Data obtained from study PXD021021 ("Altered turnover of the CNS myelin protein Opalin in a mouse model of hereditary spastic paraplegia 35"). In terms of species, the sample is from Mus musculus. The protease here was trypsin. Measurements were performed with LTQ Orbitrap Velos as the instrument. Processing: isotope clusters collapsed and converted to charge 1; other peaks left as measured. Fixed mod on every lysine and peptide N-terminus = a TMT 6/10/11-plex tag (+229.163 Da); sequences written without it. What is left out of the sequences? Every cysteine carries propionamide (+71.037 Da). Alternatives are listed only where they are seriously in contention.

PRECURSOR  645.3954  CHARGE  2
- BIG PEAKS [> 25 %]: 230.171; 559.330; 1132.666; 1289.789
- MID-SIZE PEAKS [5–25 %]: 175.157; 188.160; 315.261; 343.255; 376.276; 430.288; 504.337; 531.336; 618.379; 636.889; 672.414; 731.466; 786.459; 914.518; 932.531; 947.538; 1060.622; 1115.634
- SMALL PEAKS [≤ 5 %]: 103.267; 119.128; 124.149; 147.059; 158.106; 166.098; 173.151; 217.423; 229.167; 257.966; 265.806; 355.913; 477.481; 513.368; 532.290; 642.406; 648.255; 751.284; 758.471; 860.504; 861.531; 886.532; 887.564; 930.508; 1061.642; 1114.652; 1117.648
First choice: LSELNQK
Chance of being right: 99%
Not ruled out: none
Mods: only the fixed ones
Monoisotopic mass: 1288.7756 Da
Intensity explained: 64%
From protein: Spectrin alpha chain, non-erythrocytic 1 (Sptan1, P16546)
Protein positions: 865-871
Observed mass: 1288.776 Da
Identified fragments:
tag ion	230.171
precursor	1289.789
b3	559.330
y6	947.538
y1	376.276
b1	343.255
a1	315.261
y3	618.379
b5	786.459
b4	672.414
b6	914.518
y2	504.337
a3	531.336
b2	430.288
y4	731.466
precursor-NH3++	636.889
y5	860.504
y6-NH3	930.508